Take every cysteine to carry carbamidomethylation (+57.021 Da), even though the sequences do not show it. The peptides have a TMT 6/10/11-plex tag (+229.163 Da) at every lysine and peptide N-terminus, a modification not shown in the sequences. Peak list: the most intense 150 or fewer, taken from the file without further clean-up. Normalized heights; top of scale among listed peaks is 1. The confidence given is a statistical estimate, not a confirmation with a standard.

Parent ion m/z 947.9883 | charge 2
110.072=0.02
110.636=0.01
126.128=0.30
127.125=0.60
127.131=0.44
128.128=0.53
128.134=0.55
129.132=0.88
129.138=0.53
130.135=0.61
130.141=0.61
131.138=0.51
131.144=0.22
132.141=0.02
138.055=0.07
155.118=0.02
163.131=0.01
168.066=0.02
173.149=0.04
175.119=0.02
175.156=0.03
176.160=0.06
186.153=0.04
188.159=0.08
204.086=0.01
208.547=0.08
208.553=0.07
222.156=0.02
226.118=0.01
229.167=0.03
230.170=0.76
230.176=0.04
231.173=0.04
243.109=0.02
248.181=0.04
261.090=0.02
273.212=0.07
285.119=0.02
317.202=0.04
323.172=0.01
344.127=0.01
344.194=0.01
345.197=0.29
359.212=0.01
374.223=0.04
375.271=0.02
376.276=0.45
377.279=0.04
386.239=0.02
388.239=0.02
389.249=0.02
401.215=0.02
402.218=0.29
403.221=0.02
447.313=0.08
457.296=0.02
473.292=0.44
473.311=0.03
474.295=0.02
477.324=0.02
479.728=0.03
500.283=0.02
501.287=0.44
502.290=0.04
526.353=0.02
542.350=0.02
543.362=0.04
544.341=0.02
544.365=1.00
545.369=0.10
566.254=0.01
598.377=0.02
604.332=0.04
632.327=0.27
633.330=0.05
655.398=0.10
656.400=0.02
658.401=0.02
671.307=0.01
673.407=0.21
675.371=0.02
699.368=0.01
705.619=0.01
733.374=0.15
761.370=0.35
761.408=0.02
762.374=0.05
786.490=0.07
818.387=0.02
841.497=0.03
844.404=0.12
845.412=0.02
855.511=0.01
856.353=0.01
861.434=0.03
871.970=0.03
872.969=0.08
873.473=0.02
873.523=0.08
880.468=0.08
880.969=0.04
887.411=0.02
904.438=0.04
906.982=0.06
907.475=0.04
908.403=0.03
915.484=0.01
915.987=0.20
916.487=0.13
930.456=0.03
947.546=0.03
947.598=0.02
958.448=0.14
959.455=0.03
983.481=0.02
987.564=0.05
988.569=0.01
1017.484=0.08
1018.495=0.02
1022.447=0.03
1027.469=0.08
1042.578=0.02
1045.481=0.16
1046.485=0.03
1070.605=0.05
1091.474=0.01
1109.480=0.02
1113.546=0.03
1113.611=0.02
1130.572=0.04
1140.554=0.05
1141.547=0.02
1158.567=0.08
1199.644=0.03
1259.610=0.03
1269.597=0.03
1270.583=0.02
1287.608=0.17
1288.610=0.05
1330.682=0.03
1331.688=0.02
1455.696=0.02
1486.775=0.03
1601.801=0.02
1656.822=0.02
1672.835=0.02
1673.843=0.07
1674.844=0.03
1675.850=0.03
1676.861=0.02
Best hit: DGVMEM[Oxidation]NSIEPAK, probability 0.99
Elemental formula: C74[13C]8H137N17[15N]2O27S2
Theoretical neutral mass: 1893.9582 Da
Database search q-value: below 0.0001
Precursor neutral mass: 1893.962 Da
Stretches of unproven order: none
Peak labels: 376.276 (y1); 447.313 (y2); 544.365 (y3); 673.407 (y4); 786.490 (y5); 873.523 (y6); 987.564 (y7); 345.197 (b1); 402.218 (b2); 501.287 (b3); 632.327 (b4); 761.370 (b5); 908.403 (b6); 1022.447 (b7); 1109.480 (b8); 526.353 (y3-H2O); 655.398 (y4-H2O); 855.511 (y6-H2O); 1070.605 (y8-CH4SO); 1199.644 (y9-CH4SO); 1330.682 (y10-CH4SO); 1486.775 (y12-CH4SO); 844.404 (b6-CH4SO); 958.448 (b7-CH4SO); 1045.481 (b8-CH4SO); 1091.474 (b8-H2O); 1158.567 (b9-CH4SO); 1287.608 (b10-CH4SO); 1455.696 (b12-CH4SO); 317.202 (a1); 374.223 (a2); 473.292 (a3); 604.332 (a4); 733.374 (a5); 915.987 (precursor-CH4SO 2+); 261.090 (ME internal); 230.170 (cleaved tag); 126.128 (reporter); 127.125 (reporter); 127.131 (reporter); 128.128 (reporter); 128.134 (reporter); 129.132 (reporter); 129.138 (reporter); 130.135 (reporter); 130.141 (reporter); 131.138 (reporter); 131.144 (reporter); 132.141 (reporter M+1); 231.173 (cleaved tag M+1); 377.279 (y1 M+1); 403.221 (b2 M+1); 474.295 (a3 M+1); 502.290 (b3 M+1); 545.369 (y3 M+1); 633.330 (b4 M+1); 656.400 (y4-H2O M+1); 762.374 (b5 M+1); 845.412 (b6-CH4SO M+1); 916.487 (precursor-CH4SO 2+ M+1); 959.455 (b7-CH4SO M+1); 988.569 (y7 M+1); 1046.485 (b8-CH4SO M+1); 1288.610 (b10-CH4SO M+1); 1331.688 (y10-CH4SO M+1)

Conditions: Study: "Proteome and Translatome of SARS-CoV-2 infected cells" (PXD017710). The sample comes from Homo sapiens. Sample details: run type: fraction series; material: cells; fraction: 3. Digestion protease: trypsin. Fragment spectra were generated by HCD and measured on Q Exactive HF.